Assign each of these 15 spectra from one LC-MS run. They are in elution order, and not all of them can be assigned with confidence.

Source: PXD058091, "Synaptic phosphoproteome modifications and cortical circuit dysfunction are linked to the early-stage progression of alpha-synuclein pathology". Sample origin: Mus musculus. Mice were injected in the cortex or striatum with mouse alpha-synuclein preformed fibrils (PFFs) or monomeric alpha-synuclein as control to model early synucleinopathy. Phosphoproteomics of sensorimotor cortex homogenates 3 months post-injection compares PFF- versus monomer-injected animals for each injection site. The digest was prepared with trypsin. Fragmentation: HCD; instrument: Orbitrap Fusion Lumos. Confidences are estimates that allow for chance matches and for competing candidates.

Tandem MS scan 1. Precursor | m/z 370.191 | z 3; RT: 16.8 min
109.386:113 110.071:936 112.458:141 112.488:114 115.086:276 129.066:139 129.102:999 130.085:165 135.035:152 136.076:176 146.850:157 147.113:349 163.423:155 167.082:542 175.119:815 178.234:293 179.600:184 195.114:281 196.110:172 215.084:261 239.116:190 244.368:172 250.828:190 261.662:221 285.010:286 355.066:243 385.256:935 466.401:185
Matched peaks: none
Best candidate: unassigned

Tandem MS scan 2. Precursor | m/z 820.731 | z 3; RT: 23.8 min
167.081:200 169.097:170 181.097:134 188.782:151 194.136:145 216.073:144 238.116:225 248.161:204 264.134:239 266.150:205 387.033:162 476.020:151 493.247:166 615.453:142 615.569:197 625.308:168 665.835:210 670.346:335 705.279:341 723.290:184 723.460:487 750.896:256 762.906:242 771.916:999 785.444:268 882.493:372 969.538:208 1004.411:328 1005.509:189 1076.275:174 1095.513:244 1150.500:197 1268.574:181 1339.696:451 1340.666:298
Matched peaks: 266.150 -> int(PPA), 625.308 -> b6-H3PO4, 670.346 -> y13^2+, 705.279 -> b6-H2O, 723.290 -> b6, 785.444 -> y7, 882.493 -> y8, 969.538 -> y9, 1004.411 -> b9-H2O, 1339.696 -> y13
Best candidate: RSSQPS[+79.9663]PTTVPASDSPPAKQDVK
ID confidence: 35%
Not ruled out: RSS[+79.9663]QPSPTTVPASDSPPAKQDVK (confidence 15%); RS[+79.9663]SQPSPTTVPASDSPPAKQDVK (confidence 10%)

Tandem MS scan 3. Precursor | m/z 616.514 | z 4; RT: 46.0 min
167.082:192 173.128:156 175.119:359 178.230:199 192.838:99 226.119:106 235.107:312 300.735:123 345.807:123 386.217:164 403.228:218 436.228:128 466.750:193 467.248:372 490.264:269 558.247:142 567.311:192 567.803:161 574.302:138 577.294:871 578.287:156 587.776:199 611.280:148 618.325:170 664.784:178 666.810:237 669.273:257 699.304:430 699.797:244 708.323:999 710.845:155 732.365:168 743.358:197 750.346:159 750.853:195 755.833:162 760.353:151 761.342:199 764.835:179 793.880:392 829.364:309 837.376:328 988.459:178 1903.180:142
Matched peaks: 175.119 -> y1, 403.228 -> y3, 490.264 -> y4, 577.294 -> y5, 664.784 -> b15-H3PO4^2+, 764.835 -> b17-H3PO4^2+, 829.364 -> b18-H3PO4^2+, 837.376 -> y7
Best candidate: AS[+79.9663]PALGSGHHDGSGDSLEMSSLDR
ID confidence: 65%
Not ruled out: ASPALGS[+79.9663]GHHDGSGDSLEMSSLDR (confidence 10%); ASPALGSGHHDGS[+79.9663]GDSLEMSSLDR (confidence 10%)

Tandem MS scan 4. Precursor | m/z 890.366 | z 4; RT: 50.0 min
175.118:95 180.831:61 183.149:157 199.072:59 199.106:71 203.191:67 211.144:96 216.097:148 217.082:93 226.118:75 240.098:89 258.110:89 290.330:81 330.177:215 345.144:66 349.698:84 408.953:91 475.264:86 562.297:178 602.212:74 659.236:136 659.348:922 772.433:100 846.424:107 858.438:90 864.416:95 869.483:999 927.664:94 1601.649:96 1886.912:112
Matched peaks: 175.118 -> y1, 183.149 -> int(PL-CO), 199.072 -> b2-NH3, 211.144 -> int(PL), 216.097 -> b2, 217.082 -> int(DT), 240.098 -> int(QE-H2O), 258.110 -> int(QE), 330.177 -> y7^2+, 345.144 -> int(TDQ), 475.264 -> y5, 562.297 -> y6, 659.348 -> y7, 772.433 -> y8, 869.483 -> y9, 1601.649 -> b14-H3PO4
Best candidate: SQS[+79.9663]ELDDQHDYDSVASDEDTDQEPLPSAGATR
ID confidence: 25%
Not ruled out: SQSELDDQHDYDS[+79.9663]VASDEDTDQEPLPSAGATR (confidence 25%); SQSELDDQHDYDSVAS[+79.9663]DEDTDQEPLPSAGATR (confidence 20%); SQSELDDQHDYDSVASDEDT[+79.9663]DQEPLPSAGATR (confidence 10%)

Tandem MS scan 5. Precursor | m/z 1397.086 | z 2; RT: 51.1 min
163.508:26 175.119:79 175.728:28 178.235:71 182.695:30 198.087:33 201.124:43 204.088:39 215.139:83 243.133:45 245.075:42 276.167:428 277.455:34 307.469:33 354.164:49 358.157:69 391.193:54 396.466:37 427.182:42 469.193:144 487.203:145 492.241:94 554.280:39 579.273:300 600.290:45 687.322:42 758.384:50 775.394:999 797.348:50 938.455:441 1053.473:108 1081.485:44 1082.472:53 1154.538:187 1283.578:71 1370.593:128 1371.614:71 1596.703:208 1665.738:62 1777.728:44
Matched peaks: 175.119 -> y1, 201.124 -> int(LS), 215.139 -> a2, 243.133 -> b2, 245.075 -> int(ED), 276.167 -> y2, 354.164 -> b3-H2O, 391.193 -> y3, 469.193 -> b4-H2O, 487.203 -> b4, 492.241 -> y4, 579.273 -> y5, 600.290 -> b5, 687.322 -> b6, 775.394 -> y7, 938.455 -> y8, 1053.473 -> y9, 1154.538 -> y10, 1283.578 -> y11, 1370.593 -> y12, 1596.703 -> y14, 1665.738 -> y15-H3PO4
Best candidate: EIEDLSQSQS[+79.9663]PESETDYPVSTDTR
ID confidence: 90%
Not ruled out: EIEDLSQS[+79.9663]QSPESETDYPVSTDTR (confidence 5%)
PTMs: phosphorylation on S10
Elemental formula: C111H174N29O53P
Monoisotopic mass: 2792.1549 Da

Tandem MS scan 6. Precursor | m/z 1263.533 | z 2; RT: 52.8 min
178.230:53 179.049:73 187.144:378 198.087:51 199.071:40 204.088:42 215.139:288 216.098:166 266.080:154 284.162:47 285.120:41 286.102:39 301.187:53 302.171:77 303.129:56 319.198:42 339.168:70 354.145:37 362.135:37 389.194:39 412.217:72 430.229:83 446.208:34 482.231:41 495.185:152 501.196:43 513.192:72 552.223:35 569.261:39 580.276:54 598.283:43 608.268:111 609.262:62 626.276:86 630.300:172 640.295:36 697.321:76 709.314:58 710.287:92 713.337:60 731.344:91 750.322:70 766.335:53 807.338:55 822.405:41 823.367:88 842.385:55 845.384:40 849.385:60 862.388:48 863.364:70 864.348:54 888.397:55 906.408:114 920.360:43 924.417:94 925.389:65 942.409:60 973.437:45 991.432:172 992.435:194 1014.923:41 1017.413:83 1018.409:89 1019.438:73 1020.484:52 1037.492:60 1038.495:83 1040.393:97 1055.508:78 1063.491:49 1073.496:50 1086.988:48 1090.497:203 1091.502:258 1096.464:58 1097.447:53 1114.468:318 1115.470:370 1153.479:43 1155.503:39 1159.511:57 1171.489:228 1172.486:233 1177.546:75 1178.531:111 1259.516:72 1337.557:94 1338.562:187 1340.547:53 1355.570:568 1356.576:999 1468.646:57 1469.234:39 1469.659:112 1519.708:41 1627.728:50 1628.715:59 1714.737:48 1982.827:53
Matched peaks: 179.049 -> y1, 187.144 -> a2, 215.139 -> b2, 266.080 -> y2, 284.162 -> b3-H2O, 285.120 -> int(SQS-H2O), 302.171 -> b3, 303.129 -> int(SQS), 339.168 -> int(PSGP), 362.135 -> int(TME), 389.194 -> int(PPGH), 412.217 -> b4-H2O, 430.229 -> b4, 920.360 -> y8, 942.409 -> b19-H2O^2+, 1017.413 -> y9, 1018.409 -> y9 isotope, 1040.393 -> b10-H2O, 1096.464 -> y10-H2O, 1114.468 -> y10, 1115.470 -> y10 isotope, 1153.479 -> b11-H2O, 1171.489 -> b11, 1172.486 -> b11 isotope, 1337.557 -> b13-H2O, 1355.570 -> b13, 1468.646 -> y14
Best candidate: TLSQSSES[+79.9663]GTLPSGPPGHTMEVSC[+57.0215]
ID confidence: 40%
Not ruled out: TLSQSS[+79.9663]ESGTLPSGPPGHTMEVSC[+57.0215] (confidence 20%); TLSQSSESGT[+79.9663]LPSGPPGHTMEVSC[+57.0215] (confidence 15%); TLSQS[+79.9663]SESGTLPSGPPGHTMEVSC[+57.0215] (confidence 10%)

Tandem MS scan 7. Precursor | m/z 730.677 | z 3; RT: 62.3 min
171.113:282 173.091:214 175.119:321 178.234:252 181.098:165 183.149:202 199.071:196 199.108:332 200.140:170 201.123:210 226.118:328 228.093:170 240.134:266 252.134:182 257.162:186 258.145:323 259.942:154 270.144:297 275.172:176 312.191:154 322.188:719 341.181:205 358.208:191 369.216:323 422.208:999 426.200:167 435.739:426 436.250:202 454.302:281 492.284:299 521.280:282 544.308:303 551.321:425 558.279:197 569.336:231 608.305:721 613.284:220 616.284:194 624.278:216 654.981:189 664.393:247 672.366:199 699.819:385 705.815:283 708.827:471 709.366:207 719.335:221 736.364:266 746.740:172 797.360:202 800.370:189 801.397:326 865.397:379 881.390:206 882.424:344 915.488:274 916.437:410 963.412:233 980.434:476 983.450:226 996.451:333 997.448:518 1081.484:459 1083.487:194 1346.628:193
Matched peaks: 183.149 -> a2, 252.134 -> int(PTA-H2O), 257.162 -> y2-H2O, 258.145 -> y2-NH3, 270.144 -> int(PTA), 275.172 -> y2, 312.191 -> b3, 358.208 -> y3-CH4SO, 369.216 -> int(PTAV), 422.208 -> y3, 521.280 -> y4, 544.308 -> y5-CH4SO, 551.321 -> b6-H2O, 569.336 -> b6, 608.305 -> y5, 624.278 -> y11-H3PO4^2+, 664.393 -> b7-H2O, 672.366 -> y6-CH4SO, 705.815 -> y12-H3PO4^2+, 719.335 -> y6-NH3, 736.364 -> y6, 865.397 -> y7, 916.437 -> y8-CH4SO, 963.412 -> y8-NH3, 980.434 -> y8, 1081.484 -> y9
Best candidate: LPTAVSLYS[+79.9663]PTDEQSVM[+15.9949]QK
ID confidence: 98%
Not ruled out: none found
PTMs: phosphorylation on S9 and oxidation on M17
Elemental formula: C91H149N22O36PS
Monoisotopic mass: 2188.9963 Da

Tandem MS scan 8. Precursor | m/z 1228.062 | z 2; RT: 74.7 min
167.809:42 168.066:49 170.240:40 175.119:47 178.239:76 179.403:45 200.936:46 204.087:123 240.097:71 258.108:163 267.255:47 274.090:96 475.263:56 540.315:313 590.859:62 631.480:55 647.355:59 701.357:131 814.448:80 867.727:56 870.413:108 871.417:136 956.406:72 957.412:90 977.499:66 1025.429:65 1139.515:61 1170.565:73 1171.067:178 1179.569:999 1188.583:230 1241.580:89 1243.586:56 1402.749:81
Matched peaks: 175.119 -> y1, 475.263 -> y4, 701.357 -> y6, 814.448 -> y7, 956.406 -> b9, 977.499 -> y8, 1025.429 -> b10-H3PO4
Best candidate: [-17.0265]-QNSATERADS[+79.9663]IEIYIPEAQTR
ID confidence: 80%
Not ruled out: [-17.0265]-QNSATERADSIEIY[+79.9663]IPEAQTR (confidence 5%)

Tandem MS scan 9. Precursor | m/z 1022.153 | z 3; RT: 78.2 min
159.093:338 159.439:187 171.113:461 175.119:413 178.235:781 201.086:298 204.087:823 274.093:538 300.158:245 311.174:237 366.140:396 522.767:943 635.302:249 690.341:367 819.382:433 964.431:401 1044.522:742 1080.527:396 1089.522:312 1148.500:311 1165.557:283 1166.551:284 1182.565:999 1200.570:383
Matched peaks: 171.113 -> b2, 175.119 -> y1, 300.158 -> b3, 522.767 -> y9^2+, 690.341 -> y6, 819.382 -> y7, 1044.522 -> y9, 1089.522 -> y19-H3PO4^2+, 1200.570 -> y11-H3PO4
Best candidate: VAEQTFIKDDYLETLSS[+79.9663]PKEC[+57.0215]GLGQR
ID confidence: 85%
Not ruled out: VAEQTFIKDDYLETLS[+79.9663]SPKEC[+57.0215]GLGQR (confidence 5%)
PTMs: phosphorylation on S17 and carbamidomethylation on C21
Elemental formula: C129H207N34O48PS
Monoisotopic mass: 3063.4260 Da

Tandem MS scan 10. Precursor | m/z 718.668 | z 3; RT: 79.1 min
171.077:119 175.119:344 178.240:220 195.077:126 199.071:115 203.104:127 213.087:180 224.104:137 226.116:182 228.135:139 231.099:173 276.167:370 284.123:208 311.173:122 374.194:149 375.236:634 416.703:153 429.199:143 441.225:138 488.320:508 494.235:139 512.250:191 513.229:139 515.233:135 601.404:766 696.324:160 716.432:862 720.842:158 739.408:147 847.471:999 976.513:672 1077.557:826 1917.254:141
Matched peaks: 175.119 -> y1, 199.071 -> b2-NH3, 203.104 -> int(ET-CO), 213.087 -> int(ET-H2O), 228.135 -> int(LN), 231.099 -> int(ET), 276.167 -> y2, 284.123 -> int(PGE), 311.173 -> b3-H2O, 375.236 -> y3, 488.320 -> y4, 512.250 -> b5-H2O, 513.229 -> b5-NH3, 601.404 -> y5, 716.432 -> y6, 847.471 -> y7, 976.513 -> y8, 1077.557 -> y9
Best candidate: QSLNSPS[+79.9663]PGETEMDLLVTR
ID confidence: 90%
Not ruled out: QSLNS[+79.9663]PSPGETEMDLLVTR (confidence 10%)
PTMs: phosphorylation on S7
Elemental formula: C86H145N24O36PS
Monoisotopic mass: 2152.9712 Da

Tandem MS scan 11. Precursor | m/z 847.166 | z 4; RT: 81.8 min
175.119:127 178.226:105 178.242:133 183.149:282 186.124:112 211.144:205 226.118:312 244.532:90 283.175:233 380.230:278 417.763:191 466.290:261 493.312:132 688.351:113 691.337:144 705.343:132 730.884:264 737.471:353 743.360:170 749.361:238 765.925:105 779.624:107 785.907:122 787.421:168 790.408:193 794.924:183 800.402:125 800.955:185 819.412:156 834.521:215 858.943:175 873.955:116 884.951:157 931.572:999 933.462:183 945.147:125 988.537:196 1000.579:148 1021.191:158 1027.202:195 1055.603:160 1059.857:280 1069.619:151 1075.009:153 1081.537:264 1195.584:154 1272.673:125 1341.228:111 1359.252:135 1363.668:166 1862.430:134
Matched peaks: none
Best candidate: unassigned

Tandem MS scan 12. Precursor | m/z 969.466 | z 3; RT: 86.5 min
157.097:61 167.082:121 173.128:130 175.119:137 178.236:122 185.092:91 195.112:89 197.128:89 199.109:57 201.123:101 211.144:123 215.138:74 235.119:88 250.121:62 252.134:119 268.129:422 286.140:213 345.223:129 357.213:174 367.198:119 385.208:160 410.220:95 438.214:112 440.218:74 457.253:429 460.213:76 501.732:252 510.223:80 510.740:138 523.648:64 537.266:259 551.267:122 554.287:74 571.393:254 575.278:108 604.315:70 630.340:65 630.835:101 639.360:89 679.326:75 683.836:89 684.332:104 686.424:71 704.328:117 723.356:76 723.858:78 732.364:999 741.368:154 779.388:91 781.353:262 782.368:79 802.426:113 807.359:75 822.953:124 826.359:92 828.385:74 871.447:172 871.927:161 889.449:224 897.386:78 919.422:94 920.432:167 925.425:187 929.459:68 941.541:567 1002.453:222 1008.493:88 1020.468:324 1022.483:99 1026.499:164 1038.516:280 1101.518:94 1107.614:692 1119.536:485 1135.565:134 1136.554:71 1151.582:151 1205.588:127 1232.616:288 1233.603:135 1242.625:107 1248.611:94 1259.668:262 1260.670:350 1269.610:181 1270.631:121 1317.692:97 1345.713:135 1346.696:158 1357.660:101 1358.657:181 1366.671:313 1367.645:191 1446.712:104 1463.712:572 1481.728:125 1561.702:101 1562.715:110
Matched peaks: none
Best candidate: unassigned

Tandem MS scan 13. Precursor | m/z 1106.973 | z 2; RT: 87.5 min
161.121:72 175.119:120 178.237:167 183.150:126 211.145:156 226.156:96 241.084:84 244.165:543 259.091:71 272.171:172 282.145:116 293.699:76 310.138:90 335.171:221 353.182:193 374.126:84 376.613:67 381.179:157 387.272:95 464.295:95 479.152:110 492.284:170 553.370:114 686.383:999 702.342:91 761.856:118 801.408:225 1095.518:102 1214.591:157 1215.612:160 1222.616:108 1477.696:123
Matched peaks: 175.119 -> y1, 381.179 -> b4-H3PO4, 387.272 -> y3, 479.152 -> b4, 686.383 -> y6, 801.408 -> y7, 1214.591 -> y11
Best candidate: [-17.0265]-QS[+79.9663]SIEEDFGEQVDPSDVIR
ID confidence: 50%
Not ruled out: [-17.0265]-QSS[+79.9663]IEEDFGEQVDPSDVIR (confidence 35%)

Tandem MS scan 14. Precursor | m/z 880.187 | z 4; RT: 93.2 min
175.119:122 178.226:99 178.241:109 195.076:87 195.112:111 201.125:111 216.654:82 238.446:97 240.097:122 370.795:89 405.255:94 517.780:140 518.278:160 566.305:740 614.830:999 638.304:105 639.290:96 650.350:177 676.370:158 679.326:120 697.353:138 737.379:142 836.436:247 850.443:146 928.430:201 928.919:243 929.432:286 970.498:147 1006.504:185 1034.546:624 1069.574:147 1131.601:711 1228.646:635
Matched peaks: 175.119 -> y1, 195.112 -> int(PP), 201.125 -> b2, 517.780 -> y10^2+, 518.278 -> y10^2+ isotope, 566.305 -> y11^2+, 614.830 -> y12^2+, 650.350 -> y6, 737.379 -> y7, 836.436 -> y8, 928.430 -> b16^2+, 1034.546 -> y10, 1131.601 -> y11, 1228.646 -> y12
Best candidate: ISKFS[+79.9663]PIEEAKDVESDLASYPPPTVSSSLTSR
ID confidence: 80%
Not ruled out: IS[+79.9663]KFSPIEEAKDVESDLASYPPPTVSSSLTSR (confidence 5%)

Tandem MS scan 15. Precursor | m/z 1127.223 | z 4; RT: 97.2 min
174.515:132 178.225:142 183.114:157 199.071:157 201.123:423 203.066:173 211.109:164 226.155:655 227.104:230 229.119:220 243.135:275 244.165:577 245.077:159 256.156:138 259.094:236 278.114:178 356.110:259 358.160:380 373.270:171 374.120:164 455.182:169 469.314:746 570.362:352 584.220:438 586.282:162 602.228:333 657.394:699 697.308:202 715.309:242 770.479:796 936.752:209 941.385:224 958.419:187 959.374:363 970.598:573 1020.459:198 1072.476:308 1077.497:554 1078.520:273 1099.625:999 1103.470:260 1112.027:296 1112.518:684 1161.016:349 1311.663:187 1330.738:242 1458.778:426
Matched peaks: 201.123 -> a2, 203.066 -> int(DS), 211.109 -> b2-H2O, 226.155 -> y2-H2O, 227.104 -> int(PE), 229.119 -> b2, 243.135 -> int(EL), 244.165 -> y2, 245.077 -> int(ED), 259.094 -> int(EE), 278.114 -> int(YN), 356.110 -> int(EED-H2O), 358.160 -> b3, 374.120 -> int(EED), 469.314 -> y4, 570.362 -> y5, 584.220 -> b5-H2O, 602.228 -> b5, 657.394 -> y6, 697.308 -> b6-H2O, 715.309 -> b6, 770.479 -> y7, 941.385 -> b8-H2O, 959.374 -> b8, 970.598 -> y9, 1020.459 -> y18^2+, 1072.476 -> b9, 1099.625 -> y10, 1161.016 -> y21-H3PO4^2+, 1458.778 -> y13
Best candidate: EVEEDLDELYDSLEMYNPS[+79.9663]DS[+79.9663]GPEMEETESILSTPKPK
ID confidence: 60%
Not ruled out: EVEEDLDELYDS[+79.9663]LEMYNPSDS[+79.9663]GPEMEETESILSTPKPK (confidence 10%)